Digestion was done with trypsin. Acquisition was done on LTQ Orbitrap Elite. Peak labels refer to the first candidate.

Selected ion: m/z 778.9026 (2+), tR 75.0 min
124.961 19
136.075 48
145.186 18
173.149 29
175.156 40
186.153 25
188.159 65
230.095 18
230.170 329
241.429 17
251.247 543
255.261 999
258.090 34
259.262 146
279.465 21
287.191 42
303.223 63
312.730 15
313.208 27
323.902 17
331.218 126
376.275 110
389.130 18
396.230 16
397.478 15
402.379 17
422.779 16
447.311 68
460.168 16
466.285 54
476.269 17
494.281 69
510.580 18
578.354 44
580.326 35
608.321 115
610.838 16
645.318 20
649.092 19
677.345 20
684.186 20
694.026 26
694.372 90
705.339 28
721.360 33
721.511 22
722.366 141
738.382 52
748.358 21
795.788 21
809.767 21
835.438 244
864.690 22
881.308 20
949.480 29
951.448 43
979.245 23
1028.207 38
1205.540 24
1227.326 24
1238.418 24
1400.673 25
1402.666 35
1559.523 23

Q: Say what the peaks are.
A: imm Y = 136.08; cleaved tag = 230.17; a1+ = 303.22; b1+ = 331.22; y1+ = 376.28; PC[Carbamidomethyl]M internal = 389.13; y2+ = 447.31; PC[Carbamidomethyl]MA internal = 460.17; a2+ = 466.29; b2-H2O+ = 476.27; b2+ = 494.28; y3+ = 578.35; a3+ = 580.33; b3+ = 608.32; a4+ = 694.37; b4-NH3+ = 705.34; y4-NH3+ = 721.36; b4+ = 722.37; y4+ = 738.38; y5+ = 835.44; y6+ = 949.48

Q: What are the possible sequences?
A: [TMT6plex]-TYNNPC[Carbamidomethyl]MAK[TMT6plex]
Match probability: 0.99

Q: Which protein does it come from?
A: Agrin (MGAL_10B025405, A0A8B6BVN2), residues 225 to 233.

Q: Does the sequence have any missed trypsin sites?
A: None.

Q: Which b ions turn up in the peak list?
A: b1, b2, b3 and b4.

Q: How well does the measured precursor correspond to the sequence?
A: The theoretical value, m/z 778.9019, yields a relative error of +0.9 ppm.